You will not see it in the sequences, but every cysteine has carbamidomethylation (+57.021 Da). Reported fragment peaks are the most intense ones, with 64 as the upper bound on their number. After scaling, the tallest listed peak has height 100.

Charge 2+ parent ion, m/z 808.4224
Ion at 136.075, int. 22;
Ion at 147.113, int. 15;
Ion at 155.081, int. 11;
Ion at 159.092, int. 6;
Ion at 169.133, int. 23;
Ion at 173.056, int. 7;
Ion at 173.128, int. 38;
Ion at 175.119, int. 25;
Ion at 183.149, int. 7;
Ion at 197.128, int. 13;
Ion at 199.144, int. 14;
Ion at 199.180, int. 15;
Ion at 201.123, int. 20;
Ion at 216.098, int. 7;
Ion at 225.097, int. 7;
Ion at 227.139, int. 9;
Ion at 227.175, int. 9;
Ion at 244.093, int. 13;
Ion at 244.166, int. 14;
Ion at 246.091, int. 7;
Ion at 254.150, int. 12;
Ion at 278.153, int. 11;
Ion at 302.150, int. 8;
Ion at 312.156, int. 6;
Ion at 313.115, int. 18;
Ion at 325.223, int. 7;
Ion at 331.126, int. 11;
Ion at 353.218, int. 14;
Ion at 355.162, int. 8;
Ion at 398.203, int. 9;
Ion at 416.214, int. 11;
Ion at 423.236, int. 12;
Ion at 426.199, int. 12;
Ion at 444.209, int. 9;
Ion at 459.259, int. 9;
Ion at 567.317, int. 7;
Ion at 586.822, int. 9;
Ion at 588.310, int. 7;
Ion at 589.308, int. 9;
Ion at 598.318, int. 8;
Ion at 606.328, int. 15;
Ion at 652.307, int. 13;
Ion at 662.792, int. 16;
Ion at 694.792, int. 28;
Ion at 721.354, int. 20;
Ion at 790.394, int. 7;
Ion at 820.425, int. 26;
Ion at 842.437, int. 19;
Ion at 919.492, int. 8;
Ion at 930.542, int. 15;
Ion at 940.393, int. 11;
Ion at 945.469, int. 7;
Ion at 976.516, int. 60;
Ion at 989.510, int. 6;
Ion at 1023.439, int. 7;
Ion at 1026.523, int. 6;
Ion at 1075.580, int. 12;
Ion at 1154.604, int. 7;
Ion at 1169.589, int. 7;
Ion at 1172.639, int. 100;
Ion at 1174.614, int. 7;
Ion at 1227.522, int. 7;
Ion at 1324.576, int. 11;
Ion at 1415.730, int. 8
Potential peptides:
#1 SLDGAPVGVVDQSLMK, 0.99
Formula: C69H118N18O24S
Precursor mass error: +1.0 ppm
Matched intensity: 59%
From protein: Protein 4.1 (EPB41L2, A0A6J2DL21)
Residues: 541-556
Annotation: y1 = 147.113; int(PV-CO) = 169.133; int(DG) = 173.056; a2 = 173.128; int(PV) = 197.128; int(VV) = 199.144; b2 = 201.123; int(QS) = 216.098; int(DQ) = 244.093; int(PVG) = 254.150; y2 = 278.153; int(DQS-H2O) = 313.115; int(DQS) = 331.126; int(PVGV) = 353.218; b4-H2O = 355.162; a5 = 416.214; b5-H2O = 426.199; b5 = 444.209; int(PVGVVD) = 567.317; y11²⁺ = 586.822; y5-NH3 = 589.308; y5 = 606.328; y6 = 721.354; y7 = 820.425; y8 = 919.492; y9 = 976.516; y10 = 1075.580; y11 = 1172.639; y14 = 1415.730

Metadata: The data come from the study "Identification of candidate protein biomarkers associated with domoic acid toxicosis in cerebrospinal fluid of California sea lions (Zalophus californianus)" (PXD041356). This one is from Zalophus californianus. Peptides were produced with trypsin as the protease. The measurements were made on Orbitrap Fusion Lumos.